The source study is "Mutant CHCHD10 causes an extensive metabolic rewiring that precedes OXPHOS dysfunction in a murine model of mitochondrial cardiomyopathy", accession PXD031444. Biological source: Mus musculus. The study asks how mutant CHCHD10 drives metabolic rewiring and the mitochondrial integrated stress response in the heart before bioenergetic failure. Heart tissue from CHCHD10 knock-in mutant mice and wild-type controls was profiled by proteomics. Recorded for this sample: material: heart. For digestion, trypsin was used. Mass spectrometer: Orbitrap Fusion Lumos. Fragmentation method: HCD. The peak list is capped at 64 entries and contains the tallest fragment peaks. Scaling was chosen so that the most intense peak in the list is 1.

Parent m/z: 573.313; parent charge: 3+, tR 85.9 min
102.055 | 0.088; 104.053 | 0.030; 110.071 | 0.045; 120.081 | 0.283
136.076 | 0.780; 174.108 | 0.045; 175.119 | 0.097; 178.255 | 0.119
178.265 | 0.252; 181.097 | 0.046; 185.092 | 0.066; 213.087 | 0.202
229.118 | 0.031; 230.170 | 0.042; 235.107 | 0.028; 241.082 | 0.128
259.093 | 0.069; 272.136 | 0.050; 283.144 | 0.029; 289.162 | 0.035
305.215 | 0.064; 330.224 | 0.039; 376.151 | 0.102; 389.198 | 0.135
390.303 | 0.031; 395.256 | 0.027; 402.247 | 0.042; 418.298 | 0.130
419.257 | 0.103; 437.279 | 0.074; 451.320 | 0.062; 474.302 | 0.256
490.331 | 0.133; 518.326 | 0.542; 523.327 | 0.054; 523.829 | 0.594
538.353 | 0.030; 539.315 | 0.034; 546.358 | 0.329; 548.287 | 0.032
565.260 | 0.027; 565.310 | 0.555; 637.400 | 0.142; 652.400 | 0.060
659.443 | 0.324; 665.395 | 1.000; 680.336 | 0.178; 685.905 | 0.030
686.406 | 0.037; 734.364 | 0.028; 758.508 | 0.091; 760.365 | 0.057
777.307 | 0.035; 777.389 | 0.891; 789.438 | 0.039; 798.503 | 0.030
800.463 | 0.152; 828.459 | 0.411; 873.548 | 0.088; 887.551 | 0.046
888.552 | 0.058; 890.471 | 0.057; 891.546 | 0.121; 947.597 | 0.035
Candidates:
1. [+304.2071]-GGVFYIPDYLNR [0.99]
PTMs: a TMTpro tag on the N-terminus
Molecular formula: C75[13C]7H121N17[15N]2O21
Calculated mass: 1716.9160 Da
Neutral mass: 1716.917 Da
Stretches of unproven order: G1-G2
Identified fragments:
imm(F): 120.08
imm(Y): 136.08
y1: 175.12
internal-PD-28: 185.09
internal-PD: 213.09
y2-17: 272.14
y2: 289.16
cleaved tag: 305.22
internal-PDY: 376.15
y6^2+: 389.20
y3: 402.25
b2: 419.26
a3: 490.33
b3: 518.33
y4-17: 548.29
y4: 565.31
a4: 637.40
b4: 665.40
y5: 680.34
y6-17: 760.37
y6: 777.39
a5: 800.46
b5: 828.46
y7: 890.47